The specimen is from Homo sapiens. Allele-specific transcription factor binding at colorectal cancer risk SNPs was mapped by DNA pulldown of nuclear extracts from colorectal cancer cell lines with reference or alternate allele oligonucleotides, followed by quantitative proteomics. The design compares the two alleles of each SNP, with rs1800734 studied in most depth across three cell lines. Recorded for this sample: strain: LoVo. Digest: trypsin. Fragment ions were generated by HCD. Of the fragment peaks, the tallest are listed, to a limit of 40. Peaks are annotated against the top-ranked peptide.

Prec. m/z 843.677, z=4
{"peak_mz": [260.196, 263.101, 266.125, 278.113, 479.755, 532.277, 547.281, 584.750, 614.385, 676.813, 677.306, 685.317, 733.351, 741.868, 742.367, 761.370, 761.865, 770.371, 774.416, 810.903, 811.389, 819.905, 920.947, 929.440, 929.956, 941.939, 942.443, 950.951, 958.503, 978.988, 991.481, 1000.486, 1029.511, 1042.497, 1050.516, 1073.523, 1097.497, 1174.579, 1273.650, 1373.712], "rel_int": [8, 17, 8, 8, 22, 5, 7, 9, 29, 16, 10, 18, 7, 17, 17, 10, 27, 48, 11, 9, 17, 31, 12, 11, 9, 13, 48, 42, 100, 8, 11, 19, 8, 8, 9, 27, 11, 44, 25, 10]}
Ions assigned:
260.196 y2
614.385 y6
774.416 y7
958.503 y9
479.755 y9^2+
1073.523 y10
1174.579 y11
1273.650 y12
685.317 b12^2+
741.868 b13^2+
770.371 b14^2+
819.905 b15^2+
950.951 b17^2+
1000.486 b18^2+
584.750 b10-NH3^2+
676.813 b12-NH3^2+
733.351 b13-NH3^2+
761.370 b14-H2O^2+
761.865 b14-NH3^2+
810.903 b15-H2O^2+
811.389 b15-NH3^2+
941.939 b17-H2O^2+
942.443 b17-NH3^2+
991.481 b18-H2O^2+
263.101 internal FD
742.367 b13^2+ iso1
Top hit: (carb)-QHHSSAHNKDIALGVFDVVVTDPSC(cam)PASVLK
Confidence: highly likely
PTMs: carbamylation on the N-terminus and carbamidomethylation on C25
Elemental formula: C146H231N43O47S
Theoretical neutral mass: 3370.6728 Da
Measured neutral mass: 3370.679 Da
Order taken from the database: Q1-A12, F16-D17, P23-S24, P26-V29, L30-K31